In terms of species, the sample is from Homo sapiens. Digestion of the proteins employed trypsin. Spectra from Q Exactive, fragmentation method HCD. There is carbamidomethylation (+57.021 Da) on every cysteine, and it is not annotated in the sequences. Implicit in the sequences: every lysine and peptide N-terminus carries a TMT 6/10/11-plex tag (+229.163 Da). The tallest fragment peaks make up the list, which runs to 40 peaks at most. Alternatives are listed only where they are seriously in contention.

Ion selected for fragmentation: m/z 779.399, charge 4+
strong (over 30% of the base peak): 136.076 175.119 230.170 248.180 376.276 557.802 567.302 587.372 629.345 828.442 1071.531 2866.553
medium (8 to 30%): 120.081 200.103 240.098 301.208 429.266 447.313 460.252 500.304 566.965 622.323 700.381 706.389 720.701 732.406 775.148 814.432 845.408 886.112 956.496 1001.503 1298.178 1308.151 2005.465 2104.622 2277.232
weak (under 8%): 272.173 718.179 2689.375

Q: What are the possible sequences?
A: AQAEAQQPTFDALRDELRGAQEVGER [0.99]

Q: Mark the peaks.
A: y1 at 175.119, y4 at 460.252, y8 at 845.408, y9 at 1001.503, y10++ at 557.802, y11++ at 622.323, y14++ at 814.432, y15+++ at 566.965, y23++ at 1308.151, b1 at 301.208, b2 at 429.266, b3 at 500.304, b4 at 629.345, b5 at 700.381, b6 at 828.442, b7 at 956.496, y19-NH3++ at 1071.531, precursor-NH3++++ at 775.148, internal QA at 200.103, immonium F at 120.081, whole tag at 230.170

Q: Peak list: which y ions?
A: y1, y4, y8, y9, y10, y11, y14, y15 and y23.

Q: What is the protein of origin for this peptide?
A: Plectin (PLEC, Q15149), residues 1274 to 1299.

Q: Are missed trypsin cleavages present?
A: 2; cleavage was missed after R14 and R18.

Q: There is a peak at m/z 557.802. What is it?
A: m/z 557.802 is due to y10++, that is, the last 10 residues (LRGAQEVGER), charge 2+.